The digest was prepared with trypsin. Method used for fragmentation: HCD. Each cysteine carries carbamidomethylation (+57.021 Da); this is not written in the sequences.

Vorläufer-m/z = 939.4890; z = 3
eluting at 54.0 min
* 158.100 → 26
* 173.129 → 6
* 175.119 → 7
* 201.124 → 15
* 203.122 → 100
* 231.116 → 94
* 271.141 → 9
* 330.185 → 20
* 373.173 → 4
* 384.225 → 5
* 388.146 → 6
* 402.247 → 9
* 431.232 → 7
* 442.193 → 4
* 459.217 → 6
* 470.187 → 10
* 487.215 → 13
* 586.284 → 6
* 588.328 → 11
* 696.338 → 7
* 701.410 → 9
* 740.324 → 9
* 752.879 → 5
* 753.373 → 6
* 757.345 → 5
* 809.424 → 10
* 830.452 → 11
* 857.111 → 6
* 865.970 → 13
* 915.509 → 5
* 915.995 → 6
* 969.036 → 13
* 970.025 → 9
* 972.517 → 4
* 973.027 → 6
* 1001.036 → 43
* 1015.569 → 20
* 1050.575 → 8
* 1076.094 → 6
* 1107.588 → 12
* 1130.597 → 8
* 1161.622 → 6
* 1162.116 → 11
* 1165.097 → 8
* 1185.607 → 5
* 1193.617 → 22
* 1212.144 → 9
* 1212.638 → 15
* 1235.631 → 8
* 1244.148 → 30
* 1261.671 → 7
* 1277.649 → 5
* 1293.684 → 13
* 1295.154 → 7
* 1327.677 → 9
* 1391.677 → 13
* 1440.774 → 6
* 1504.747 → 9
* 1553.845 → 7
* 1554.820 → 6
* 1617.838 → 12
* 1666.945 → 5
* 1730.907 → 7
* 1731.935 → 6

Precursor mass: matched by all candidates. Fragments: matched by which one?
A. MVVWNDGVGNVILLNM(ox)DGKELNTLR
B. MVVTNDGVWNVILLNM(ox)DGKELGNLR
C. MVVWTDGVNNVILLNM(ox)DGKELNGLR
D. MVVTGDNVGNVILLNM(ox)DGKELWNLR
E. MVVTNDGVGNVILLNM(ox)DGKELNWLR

Candidate D, MVVTGDNVGNVILLNM(ox)DGKELWNLR. Per candidate, the matched b and y ions number 5 for A, 11 for B, 6 for C, 28 for D and 25 for E.

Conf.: 0.99
What each peak is: a2 203.122 | b2 231.116 | y17^2+ 1001.036 | y22^2+ 1244.148 | y21^2+ 1193.617 | y8 1015.569 | b3 330.185 | y22-CH4SO^2+ isotope 1212.638 | int VT 201.124 | y11 1391.677 | y14^2+ 865.970 | y23^2+ 1293.684 | y17-CH4SO^2+ 969.036 | y19^2+ 1107.588 | y13 1617.838 | y6 830.452 | y4 588.328 | y21-CH4SO^2+ isotope 1162.116 | y13^2+ 809.424 | y3 402.247 | y11-CH4SO 1327.677 | y5 701.410 | y22-CH4SO^2+ 1212.144 | int NVG 271.141 | y12 1504.747 | y18^2+ 1050.575 | y20^2+ 1165.097 | y9 1130.597 | y22-NH3^2+ 1235.631 | y1 175.119 | y11^2+ 696.338 | y23-CH4SO^2+ 1261.671 | b4 431.232 | y13-CH4SO 1553.845 | y14 1730.907 | y16^2+ isotope 973.027 | int TGDN 388.146 | y12^2+ isotope 753.373 | int VT-CO 173.129 | y21-CH4SO^2+ 1161.622 | y15^2+ 915.509 | int GNVI 384.225 | y12^2+ 752.879 | y10 1277.649 | y16^2+ 972.517 | int VTGD 373.173